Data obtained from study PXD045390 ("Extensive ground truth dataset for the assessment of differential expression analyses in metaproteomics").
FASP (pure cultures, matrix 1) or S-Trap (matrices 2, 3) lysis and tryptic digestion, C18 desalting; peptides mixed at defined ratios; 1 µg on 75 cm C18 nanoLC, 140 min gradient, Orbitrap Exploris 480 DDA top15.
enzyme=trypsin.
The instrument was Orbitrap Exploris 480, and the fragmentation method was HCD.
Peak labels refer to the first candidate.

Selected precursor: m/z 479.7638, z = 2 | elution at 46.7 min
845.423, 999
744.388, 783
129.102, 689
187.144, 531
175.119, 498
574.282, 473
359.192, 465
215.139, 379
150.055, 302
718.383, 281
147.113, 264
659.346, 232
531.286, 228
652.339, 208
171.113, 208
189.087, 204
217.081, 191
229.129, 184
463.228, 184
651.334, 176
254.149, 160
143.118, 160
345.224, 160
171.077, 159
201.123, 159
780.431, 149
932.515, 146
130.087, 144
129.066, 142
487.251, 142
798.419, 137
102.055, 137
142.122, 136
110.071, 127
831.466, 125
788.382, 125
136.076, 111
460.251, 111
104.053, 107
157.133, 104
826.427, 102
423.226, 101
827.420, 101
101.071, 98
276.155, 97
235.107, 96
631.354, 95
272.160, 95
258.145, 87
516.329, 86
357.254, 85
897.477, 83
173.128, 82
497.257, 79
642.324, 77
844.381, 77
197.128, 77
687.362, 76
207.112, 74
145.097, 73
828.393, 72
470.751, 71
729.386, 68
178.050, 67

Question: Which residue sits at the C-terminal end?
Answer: Lysine [K].

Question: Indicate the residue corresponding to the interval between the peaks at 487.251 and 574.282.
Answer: The distance between the peaks is 87.031, which fits the residue mass of serine (S), 87.032.

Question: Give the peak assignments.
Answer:
- 147.113: y1
- 359.192: y3
- 487.251: y5
- 574.282: y6
- 687.362: y7
- 744.388: y8
- 423.226: y9 2+
- 215.139: b2
- 272.160: b3
- 129.102: y1-H2O
- 130.087: y1-NH3
- 827.420: y9-H2O
- 197.128: b2-H2O
- 254.149: b3-H2O
- 187.144: a2
- 258.145: GIS internal

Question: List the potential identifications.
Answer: ITGISGAPDK (confident)
Further peaks fit a co-eluting peptide: TDTSVTLSDAAAKR [z=3] - y1 175.119, b2 217.081, y6 631.354, y7 718.383, y8 831.466, y9 932.515